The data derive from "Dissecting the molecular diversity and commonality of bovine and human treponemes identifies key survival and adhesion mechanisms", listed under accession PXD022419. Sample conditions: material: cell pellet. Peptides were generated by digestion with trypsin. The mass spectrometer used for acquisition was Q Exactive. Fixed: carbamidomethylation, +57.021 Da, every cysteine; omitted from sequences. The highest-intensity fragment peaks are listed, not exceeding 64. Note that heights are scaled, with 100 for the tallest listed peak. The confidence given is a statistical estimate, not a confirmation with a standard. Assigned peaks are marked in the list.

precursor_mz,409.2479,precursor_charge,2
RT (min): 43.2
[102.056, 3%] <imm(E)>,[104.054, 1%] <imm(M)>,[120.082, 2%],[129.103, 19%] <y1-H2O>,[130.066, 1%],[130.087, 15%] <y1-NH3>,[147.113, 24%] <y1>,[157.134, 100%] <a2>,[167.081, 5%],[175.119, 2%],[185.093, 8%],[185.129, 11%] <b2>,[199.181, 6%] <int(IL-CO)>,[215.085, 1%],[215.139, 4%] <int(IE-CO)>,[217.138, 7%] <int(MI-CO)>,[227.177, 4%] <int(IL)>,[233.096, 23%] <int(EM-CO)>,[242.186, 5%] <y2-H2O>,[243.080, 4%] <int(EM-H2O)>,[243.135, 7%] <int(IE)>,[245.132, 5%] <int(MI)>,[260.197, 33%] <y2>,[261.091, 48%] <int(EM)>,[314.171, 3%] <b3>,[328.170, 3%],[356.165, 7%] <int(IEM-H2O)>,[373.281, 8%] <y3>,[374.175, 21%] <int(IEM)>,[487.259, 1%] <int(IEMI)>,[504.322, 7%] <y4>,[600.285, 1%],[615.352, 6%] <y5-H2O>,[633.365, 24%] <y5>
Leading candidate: AIEMILK
Probability correct: 0.99
Other candidates: none in contention
Modifications: none; Molecular formula: C37H68N8O10S; Error: +4.1 ppm; Intensity explained: 94%; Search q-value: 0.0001; From protein: Alcohol dehydrogenase iron-type/glycerol dehydrogenase GldA domain-containing protein (HMPREF9195_01866, A0AA87NKV4); Observed mass: 816.481 Da